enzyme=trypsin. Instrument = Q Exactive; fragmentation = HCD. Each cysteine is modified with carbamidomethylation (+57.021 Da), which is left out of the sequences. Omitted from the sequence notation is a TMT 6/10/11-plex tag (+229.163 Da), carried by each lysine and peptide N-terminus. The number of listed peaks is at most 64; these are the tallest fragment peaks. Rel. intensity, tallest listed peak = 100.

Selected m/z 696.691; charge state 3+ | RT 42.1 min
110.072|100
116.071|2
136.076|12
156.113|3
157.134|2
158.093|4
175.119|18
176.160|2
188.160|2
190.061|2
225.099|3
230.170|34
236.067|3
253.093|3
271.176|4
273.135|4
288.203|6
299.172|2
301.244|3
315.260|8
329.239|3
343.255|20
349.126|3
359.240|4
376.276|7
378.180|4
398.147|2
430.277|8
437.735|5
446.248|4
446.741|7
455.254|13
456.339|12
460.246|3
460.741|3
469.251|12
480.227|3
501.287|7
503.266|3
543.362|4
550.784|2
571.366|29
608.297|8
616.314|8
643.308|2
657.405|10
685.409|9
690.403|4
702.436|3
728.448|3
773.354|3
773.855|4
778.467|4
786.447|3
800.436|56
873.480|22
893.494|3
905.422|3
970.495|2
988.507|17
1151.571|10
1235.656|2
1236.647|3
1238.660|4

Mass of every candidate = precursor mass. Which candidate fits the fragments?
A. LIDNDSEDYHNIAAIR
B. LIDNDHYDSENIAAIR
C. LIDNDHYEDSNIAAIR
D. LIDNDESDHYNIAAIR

LIDNDHYDSENIAAIR, listed as B. The counts of b and y ions that match are 12 for A, 19 for B, 16 for C and 12 for D.

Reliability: 99%
Ion assignments: [(175.119, "y1"), (288.203, "y2"), (359.240, "y3"), (430.277, "y4"), (543.362, "y5"), (657.405, "y6"), (786.447, "y7"), (873.480, "y8"), (988.507, "y9"), (1151.571, "y10"), (343.255, "b1"), (456.339, "b2"), (571.366, "b3"), (685.409, "b4"), (800.436, "b5"), (469.251, "b6^2"), (550.784, "b7^2"), (608.297, "b8^2"), (773.354, "b11^2"), (158.093, "y1-17"), (271.176, "y2-17"), (970.495, "y9-18"), (460.246, "b6-18^2"), (460.741, "b6-17^2"), (315.260, "a1"), (225.099, "int(DH-28)"), (253.093, "int(DH)"), (299.172, "int(NIA)"), (110.072, "imm(H)"), (136.076, "imm(Y)"), (230.170, "cleaved tag"), (773.855, "b11^2+i")]